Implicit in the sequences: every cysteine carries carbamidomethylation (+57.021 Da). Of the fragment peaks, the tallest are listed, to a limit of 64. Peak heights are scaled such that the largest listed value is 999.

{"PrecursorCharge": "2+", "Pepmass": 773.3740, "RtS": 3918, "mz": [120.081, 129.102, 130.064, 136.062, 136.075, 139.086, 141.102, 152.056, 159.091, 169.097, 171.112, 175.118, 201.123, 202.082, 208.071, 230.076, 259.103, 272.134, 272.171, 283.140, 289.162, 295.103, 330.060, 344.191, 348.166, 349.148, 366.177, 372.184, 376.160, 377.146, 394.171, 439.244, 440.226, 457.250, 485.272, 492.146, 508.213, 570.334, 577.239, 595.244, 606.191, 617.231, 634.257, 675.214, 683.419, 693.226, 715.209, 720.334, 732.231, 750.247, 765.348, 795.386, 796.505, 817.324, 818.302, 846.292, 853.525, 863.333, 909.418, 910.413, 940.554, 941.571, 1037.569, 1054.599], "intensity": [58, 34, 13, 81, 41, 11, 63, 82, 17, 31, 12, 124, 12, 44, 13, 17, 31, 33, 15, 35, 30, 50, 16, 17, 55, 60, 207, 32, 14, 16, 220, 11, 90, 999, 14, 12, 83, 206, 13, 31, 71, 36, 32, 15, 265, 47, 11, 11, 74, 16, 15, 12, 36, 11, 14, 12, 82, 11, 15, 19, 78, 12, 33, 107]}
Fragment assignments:
- y1 +R, 175.12
- y2 +N, 289.16
- y4 +PA, 457.25
- y5 +L, 570.33
- y6 +L, 683.42
- y7 +I, 796.51
- y8 +G, 853.53
- y9 +S, 940.55
- y10 +N, 1054.60
- b4, 492.15
- b5 +N, 606.19
- b6 +S, 693.23
- b7 +G, 750.25
- b8 +I, 863.33
- y2-NH3, 272.13
- y4-H2O, 439.24
- y4-NH3, 440.23
- y10-NH3, 1037.57
- b2-H2O, 208.07
- b3-H3PO4, 295.10
- b4-H3PO4, 394.17
- b5-H3PO4, 508.21
- b6-H3PO4, 595.24
- b6-H2O, 675.21
- b7-H2O, 732.23
- b8-H3PO4, 765.35
- int. PA-CO, 141.10
- int. PA, 169.10
- int. GI, 171.11
- int. NS, 202.08
- int. NSG, 259.10
- int. PAN, 283.14
Proposed peptide: (-17.03)-QNS(+79.97)VNSGILLPANR
Probability: 99%
Modifications: cyclisation to pyroglutamate on the N-terminus and phosphorylation on S3
Chemical formula: C62H105N20O24P
Theoretical neutral mass: 1544.7348 Da
Cleavages seen: 9 of 13
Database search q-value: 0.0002
Protein's organism: Mus musculus
Precursor neutral mass: 1544.733 Da

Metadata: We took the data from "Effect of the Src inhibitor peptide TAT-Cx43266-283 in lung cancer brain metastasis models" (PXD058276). The sample derives from Mus musculus. Recorded for this sample: extract: phosphopeptides (titanium dioxide enrichment). Digestion was done with trypsin. Measurements were performed with Q Exactive as the instrument.